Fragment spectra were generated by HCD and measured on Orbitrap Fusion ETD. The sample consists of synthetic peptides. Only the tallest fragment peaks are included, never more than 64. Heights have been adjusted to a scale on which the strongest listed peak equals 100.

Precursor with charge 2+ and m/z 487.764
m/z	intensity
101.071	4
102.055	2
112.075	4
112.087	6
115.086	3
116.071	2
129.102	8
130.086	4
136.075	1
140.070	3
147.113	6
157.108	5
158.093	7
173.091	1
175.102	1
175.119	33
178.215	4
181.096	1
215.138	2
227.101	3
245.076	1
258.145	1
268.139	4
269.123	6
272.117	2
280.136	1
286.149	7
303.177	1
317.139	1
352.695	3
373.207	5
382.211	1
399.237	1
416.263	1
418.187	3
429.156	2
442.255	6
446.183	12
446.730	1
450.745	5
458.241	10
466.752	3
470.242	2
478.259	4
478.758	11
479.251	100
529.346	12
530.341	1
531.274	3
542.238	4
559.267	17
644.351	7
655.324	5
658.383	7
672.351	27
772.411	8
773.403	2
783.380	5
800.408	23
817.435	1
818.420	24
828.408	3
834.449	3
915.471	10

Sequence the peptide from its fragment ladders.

With m/z 487.764 and charge 2+, the precursor has a neutral mass of 973.513 Da.

y ladder, read from the C-terminal end, beginning with water plus a proton (19.018):
y1 175.119: +156.101 = R
y2 303.177: +128.058 = Q
y3 416.263: +113.086 = L/I
y4 529.346: +113.083 = L/I
y5 658.383: +129.037 = E
y6 818.420: +160.037 = C(+57.02)
Subtract the last y ion from the whole peptide (MH+): 156.10 = R

Start at 1.007 (a proton) and follow the b series from the N-terminus:
b2 317.139: +316.132 = tentatively C(+57.02) + R, order unknown
b3 446.183: +129.044 = E
b4 559.267: +113.084 = L/I
b5 672.351: +113.084 = L/I
b6 800.408: +128.057 = Q
Going from the last b ion to the whole peptide (MH+ minus water): 156.10 = R

The matched peptide reads RC(cam)ELLQR and has a calculated mass of 973.513 Da. Note that the steps do not separate L from I.

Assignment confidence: very high, 99%
Fragment matches:
101.071: immonium Q
102.055: immonium E
112.087: immonium R-NH3
157.108: y1-H2O
158.093: y1-NH3
175.119: y1
280.136: b4(2+)
286.149: y2-NH3
303.177: y2
317.139: b2
399.237: y3-NH3
416.263: y3
418.187: a3
429.156: b3-NH3
446.183: b3
478.758: p-H2O(2+)
479.251: p-NH3(2+)
529.346: y4
531.274: a4
542.238: b4-NH3
559.267: b4
644.351: a5
655.324: b5-NH3
658.383: y5
672.351: b5
772.411: a6
783.380: b6-NH3
800.408: b6
818.420: y6